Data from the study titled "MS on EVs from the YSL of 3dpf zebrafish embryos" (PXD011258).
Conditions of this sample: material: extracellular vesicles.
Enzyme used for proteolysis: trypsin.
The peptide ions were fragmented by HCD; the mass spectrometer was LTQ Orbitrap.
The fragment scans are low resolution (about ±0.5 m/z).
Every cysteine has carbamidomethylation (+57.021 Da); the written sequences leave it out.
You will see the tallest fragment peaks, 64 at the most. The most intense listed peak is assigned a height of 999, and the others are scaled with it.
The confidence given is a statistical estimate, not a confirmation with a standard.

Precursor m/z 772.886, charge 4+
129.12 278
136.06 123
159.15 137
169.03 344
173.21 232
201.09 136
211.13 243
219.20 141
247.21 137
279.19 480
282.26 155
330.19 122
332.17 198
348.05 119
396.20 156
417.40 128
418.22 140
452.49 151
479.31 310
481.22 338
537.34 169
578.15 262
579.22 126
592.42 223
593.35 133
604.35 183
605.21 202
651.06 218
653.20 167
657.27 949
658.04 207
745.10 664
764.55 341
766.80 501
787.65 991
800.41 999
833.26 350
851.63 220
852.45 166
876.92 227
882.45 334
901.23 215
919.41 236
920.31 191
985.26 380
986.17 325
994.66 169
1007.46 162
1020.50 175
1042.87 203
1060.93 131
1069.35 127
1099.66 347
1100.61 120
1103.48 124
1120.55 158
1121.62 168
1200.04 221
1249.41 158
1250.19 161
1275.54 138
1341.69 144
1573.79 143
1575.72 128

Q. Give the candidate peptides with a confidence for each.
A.
* IPAYFVTVNDPAVKPGEDVDGHYWVSGR (firm)

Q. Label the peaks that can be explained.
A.
| m/z | ion |
|---|---|
| 800.41 | y(22)^3+ |
| 787.65 | y(14)^2+ |
| 657.27 | y(18)^3+ |
| 766.80 | y(21)^3+ |
| 985.26 | y(18)^2+ |
| 833.26 | y(23)^3+ |
| 1099.66 | y(20)^2+ |
| 481.22 | y(8)^2+ |
| 882.45 | y(24)^3+ |
| 211.13 | b(2) |
| 592.42 | b(5) |
| 1200.04 | y(22)^2+ |
| 851.63 | y(15)^2+ |
| 901.23 | y(16)^2+ |
| 1042.87 | y(19)^2+ |
| 604.35 | y(5) |
| 1007.46 | b(19)^2+ |
| 1120.55 | b(10) |
| 1249.41 | y(23)^2+ |
| 282.26 | b(3) |
| 1573.79 | y(14) |
| 418.22 | y(4) |
| 159.15 | imm W |
| 1103.48 | b(10)-NH3 |
| 136.06 | imm Y |

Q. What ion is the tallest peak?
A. It is y(22)^3+ at m/z 800.41: the last 22 residues (TVNDPAVKPGEDVDGHYWVSGR), charge 3+.

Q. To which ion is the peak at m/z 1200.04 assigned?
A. The signal at m/z 1200.04 is annotated y(22)^2+: the last 22 residues (TVNDPAVKPGEDVDGHYWVSGR), charge 2+.

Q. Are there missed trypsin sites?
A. The peptide contains none.

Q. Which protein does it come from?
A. Valine--tRNA ligase (vars1, F1Q740), residues 734 to 761.